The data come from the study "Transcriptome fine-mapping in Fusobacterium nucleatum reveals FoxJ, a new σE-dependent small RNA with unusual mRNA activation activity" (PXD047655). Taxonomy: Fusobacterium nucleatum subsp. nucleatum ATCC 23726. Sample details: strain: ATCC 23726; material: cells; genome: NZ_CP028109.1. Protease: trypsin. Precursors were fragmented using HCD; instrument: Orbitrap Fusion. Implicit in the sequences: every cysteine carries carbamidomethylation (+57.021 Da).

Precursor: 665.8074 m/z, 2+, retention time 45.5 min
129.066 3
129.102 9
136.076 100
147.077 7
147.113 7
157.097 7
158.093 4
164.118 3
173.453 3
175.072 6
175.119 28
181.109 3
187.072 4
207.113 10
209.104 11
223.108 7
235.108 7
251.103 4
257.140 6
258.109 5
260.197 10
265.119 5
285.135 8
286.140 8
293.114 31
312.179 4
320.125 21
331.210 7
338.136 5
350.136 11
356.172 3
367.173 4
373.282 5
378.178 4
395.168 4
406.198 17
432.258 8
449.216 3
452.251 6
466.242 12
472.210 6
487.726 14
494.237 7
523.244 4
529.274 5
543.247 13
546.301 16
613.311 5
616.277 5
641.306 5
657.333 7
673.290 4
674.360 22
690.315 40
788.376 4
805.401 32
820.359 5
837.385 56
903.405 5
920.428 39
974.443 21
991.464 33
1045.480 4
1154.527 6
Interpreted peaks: 175.119 -> y1, 312.179 -> y2, 472.210 -> y3, 543.247 -> y4, 690.315 -> y5, 837.385 -> y6, 974.443 -> y7, 487.726 -> y7++, 1045.480 -> y8, 523.244 -> y8++, 616.277 -> y10++, 157.097 -> b2, 286.140 -> b3, 494.237 -> b5, 641.306 -> b6, 788.376 -> b7, 158.093 -> y1-NH3, 673.290 -> y5-NH3, 820.359 -> y6-NH3, 129.102 -> a2, 466.242 -> a5, 613.311 -> a6, 258.109 -> internal GEA, 356.172 -> internal AHF, 395.168 -> internal GEAH
Proposed sequence: VGEAHFFACHR (99%)
Molecular formula: C59H83N19O15S
Monoisotopic mass: 1329.6037 Da
Mass error: -2.6 ppm
Explained intensity: 36%
Backbone bonds with an ion: 10 of 10
From protein: ABC transporter, ATP-binding protein (oppF4, D5RBU9)
Observed mass: 1329.600 Da
Order not fixed by the main ion series: none
Likely also present: SSYADMQNTGVR (2+), giving 175.072 -> b2, 331.210 -> y3, 338.136 -> b3, 432.258 -> y4, 546.301 -> y5, 674.360 -> y6, 805.401 -> y7, 920.428 -> y8, 991.464 -> y9, 1154.527 -> y10